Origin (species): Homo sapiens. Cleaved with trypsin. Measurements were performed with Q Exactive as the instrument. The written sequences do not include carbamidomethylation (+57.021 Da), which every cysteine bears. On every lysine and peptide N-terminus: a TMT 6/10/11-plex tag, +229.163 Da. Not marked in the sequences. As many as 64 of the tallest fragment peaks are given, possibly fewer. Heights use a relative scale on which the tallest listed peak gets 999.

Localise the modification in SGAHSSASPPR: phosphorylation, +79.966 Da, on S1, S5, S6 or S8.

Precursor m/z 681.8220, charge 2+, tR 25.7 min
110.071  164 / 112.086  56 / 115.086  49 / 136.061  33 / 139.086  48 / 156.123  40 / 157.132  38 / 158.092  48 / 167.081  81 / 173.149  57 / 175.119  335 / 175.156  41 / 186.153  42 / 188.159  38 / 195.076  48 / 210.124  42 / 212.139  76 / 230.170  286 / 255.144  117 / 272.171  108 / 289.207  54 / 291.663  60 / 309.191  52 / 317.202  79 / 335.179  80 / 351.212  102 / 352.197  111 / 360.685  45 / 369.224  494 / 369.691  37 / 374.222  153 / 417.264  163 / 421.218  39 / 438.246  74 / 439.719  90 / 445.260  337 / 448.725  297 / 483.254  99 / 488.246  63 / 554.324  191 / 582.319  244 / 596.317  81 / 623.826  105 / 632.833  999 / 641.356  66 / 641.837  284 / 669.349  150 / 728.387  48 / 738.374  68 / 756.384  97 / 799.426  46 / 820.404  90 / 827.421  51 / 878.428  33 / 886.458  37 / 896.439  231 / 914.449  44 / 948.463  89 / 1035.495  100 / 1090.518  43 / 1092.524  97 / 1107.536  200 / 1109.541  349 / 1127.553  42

S8 carries the modification: SGAHSSAS[Phospho]PPR. Putting the modification on S8 matches b6 at 756.384 and b7 at 827.421; putting it on S6 does not. Looking at b5 2+ at 335.179, b5 at 669.349 and b6 at 756.384, the match is with S8, not with S5. The ion evidence from b2 at 374.222, b3 at 445.260 and b4 at 582.319 matches a modified S8 and not a modification on S1.

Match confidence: high, 99%
Matched peaks: Imm-H = 110.07, Imm-R-NH3 = 112.09, y1-NH3 = 158.09, y1 = 175.12, cleaved tag = 230.17, y2-NH3 = 255.14, y2 = 272.17, a1 = 289.21, b1 = 317.20, b5 2+ = 335.18, y3-H2O = 351.21, y3-NH3 = 352.20, y3 = 369.22, b6-H2O 2+ = 369.69, b2 = 374.22, a3 = 417.26, y4-H3PO4 = 438.25, b3 = 445.26, b8-H3PO4 2+ = 448.73, a4 = 554.32, b4 = 582.32, y6-H3PO4 = 596.32, prec-H3PO4 2+ = 632.83, a5 = 641.36, b5 = 669.35, a6 = 728.39, b6-H2O = 738.37, b6 = 756.38, a7 = 799.43, y8-H3PO4 = 820.40, b7 = 827.42, b8-H3PO4 = 896.44, y10-H3PO4 = 948.46